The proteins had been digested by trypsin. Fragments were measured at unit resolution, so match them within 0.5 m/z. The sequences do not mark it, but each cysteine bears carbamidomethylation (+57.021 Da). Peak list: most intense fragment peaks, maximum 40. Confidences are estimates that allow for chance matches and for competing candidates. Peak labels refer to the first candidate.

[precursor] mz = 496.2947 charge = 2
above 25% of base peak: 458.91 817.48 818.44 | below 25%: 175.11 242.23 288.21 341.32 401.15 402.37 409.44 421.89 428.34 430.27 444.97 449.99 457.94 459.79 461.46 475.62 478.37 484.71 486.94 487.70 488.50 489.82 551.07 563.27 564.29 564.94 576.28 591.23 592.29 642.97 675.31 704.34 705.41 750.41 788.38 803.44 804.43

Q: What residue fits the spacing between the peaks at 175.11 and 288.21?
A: Taking the difference yields 113.10, in agreement with leucine or isoleucine (L/I), residue mass 113.08.

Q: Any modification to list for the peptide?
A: No, none.

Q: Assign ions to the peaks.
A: 175.11: y2 +VG | 288.21: y3 +I | 401.15: y4 +L | 750.41: y7 +GEY | 242.23: b2 +IK | 428.34: b4 +GE | 591.23: b5 +Y | 704.34: b6 +L | 817.48: b7 +I | 409.44: b7(2+) | 458.91: b8(2+) +V | 675.31: y6-18 | 563.27: a5 | 592.29: b5 isotope | 705.41: b6 isotope | 818.44: b7 isotope

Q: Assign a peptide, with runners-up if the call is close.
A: IKGEYLIVG
Reliability: 0.99

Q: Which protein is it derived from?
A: Cytochrome b-c1 complex subunit Rieske, mitochondrial (C9WSW8), residues 254 to 262 (other genes whose proteins hold it: 3).

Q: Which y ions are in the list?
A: y2, y3, y4 and y7.

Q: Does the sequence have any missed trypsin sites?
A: 1, after K2.

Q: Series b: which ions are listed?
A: b2, b4, b5, b6, b7 and b8.